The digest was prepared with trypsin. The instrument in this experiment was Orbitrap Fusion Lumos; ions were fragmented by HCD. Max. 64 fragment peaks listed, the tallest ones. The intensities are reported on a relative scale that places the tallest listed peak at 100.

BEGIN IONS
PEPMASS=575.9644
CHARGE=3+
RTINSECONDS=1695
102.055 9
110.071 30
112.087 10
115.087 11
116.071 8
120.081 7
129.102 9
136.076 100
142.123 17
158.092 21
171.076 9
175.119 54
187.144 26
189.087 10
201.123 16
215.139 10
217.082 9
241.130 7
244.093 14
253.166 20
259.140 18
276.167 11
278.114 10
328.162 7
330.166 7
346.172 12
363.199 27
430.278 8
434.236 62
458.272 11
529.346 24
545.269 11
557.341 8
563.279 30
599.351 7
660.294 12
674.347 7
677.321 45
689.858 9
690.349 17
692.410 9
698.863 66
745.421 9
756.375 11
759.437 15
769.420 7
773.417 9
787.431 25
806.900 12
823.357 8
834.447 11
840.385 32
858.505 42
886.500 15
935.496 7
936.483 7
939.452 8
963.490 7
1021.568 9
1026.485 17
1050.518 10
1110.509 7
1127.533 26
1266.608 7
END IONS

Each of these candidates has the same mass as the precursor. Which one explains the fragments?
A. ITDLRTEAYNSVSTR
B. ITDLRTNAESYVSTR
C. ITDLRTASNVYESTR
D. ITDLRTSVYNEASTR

Best fit: D

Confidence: 0.99
Annotation: 102.055 -> imm. E; 112.087 -> imm. R-17; 136.076 -> imm. Y; 158.092 -> y1-17; 171.076 -> int TS-18; 175.119 -> y1; 187.144 -> a2; 189.087 -> int TS; 215.139 -> b2; 217.082 -> int TD; 244.093 -> int NE; 259.140 -> y2-17; 276.167 -> y2; 278.114 -> int YN; 330.166 -> b3; 346.172 -> y3-17; 363.199 -> y3; 434.236 -> y4; 458.272 -> int LRTS; 545.269 -> y5-18; 563.279 -> y5; 599.351 -> b5; 660.294 -> y6-17; 677.321 -> y6; 689.858 -> y12-18(2+); 690.349 -> y12-17(2+); 698.863 -> y12(2+); 756.375 -> y13(2+); 759.437 -> a7; 769.420 -> b7-18; 787.431 -> b7; 806.900 -> y14(2+); 823.357 -> y7-17; 840.385 -> y7; 858.505 -> a8; 886.500 -> b8; 939.452 -> y8; 1026.485 -> y9; 1110.509 -> y10-17; 1127.533 -> y10; 1266.608 -> y11-17